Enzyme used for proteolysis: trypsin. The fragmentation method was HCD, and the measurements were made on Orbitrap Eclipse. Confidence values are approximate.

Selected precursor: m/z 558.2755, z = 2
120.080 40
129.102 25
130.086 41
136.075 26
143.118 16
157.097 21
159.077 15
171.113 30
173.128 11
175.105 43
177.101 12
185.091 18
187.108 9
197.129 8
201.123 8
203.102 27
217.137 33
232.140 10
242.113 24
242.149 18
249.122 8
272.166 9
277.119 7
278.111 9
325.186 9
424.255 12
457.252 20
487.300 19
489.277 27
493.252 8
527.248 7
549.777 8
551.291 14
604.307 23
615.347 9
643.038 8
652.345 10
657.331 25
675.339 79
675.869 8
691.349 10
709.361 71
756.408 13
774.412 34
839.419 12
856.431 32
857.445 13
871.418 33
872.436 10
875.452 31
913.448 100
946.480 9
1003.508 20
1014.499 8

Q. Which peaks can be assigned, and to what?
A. imm(F) 120.080; imm(Y) 136.075; a2+ 175.105; b2-H2O+ 185.091; b2+ 203.102; b3-H2O+ 242.113; y4+ 551.291; y5+ 652.345; y6-H2O+ 691.349; y6+ 709.361; y7+ 856.431; y8+ 913.448; y9+ 1014.499

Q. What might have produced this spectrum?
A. TTGFGTNYVR
Assignment confidence: almost certain, 99%

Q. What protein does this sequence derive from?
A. 3-keto-steroid reductase/17-beta-hydroxysteroid dehydrogenase 7 (Hsd17b7, A0A8C2M2F1), residues 289 to 298.